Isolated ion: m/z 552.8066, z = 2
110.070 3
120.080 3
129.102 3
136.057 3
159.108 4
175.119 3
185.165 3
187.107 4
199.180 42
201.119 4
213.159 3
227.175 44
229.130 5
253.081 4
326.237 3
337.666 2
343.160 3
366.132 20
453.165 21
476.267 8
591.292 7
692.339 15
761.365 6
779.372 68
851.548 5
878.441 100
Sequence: ILVSTDLMGR
Conf.: 0.99
Modifications: none
Formula: C47H85N13O15S
Calculated monoisotopic mass: 1103.6009 Da
Precursor mass error: -2.0 ppm
Intensity explained: 79%
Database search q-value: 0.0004
Order not shown by the fragments: L7-G9
Ion assignments:
- 175.119: y1
- 185.165: internal-LV-CO
- 187.107: internal-VS
- 199.180: a2
- 213.159: internal-LV
- 227.175: b2
- 337.666: y6-H2O++
- 476.267: y4
- 591.292: y5
- 692.339: y6
- 761.365: y7-H2O
- 779.372: y7
- 878.441: y8

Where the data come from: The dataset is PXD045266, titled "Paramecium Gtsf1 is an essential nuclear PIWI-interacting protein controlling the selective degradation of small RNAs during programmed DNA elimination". Organism(s): Paramecium triaurelia. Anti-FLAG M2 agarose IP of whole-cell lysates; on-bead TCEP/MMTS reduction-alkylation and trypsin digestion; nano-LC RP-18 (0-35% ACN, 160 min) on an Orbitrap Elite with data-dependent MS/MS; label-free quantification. The sample: strain: 51; material: whole cells; time: about 1.5 h before onset of autogamy; extract: anti-FLAG immunoprecipitation. Proteins were subjected to digestion with trypsin. The instrument in this experiment was LTQ Orbitrap Elite.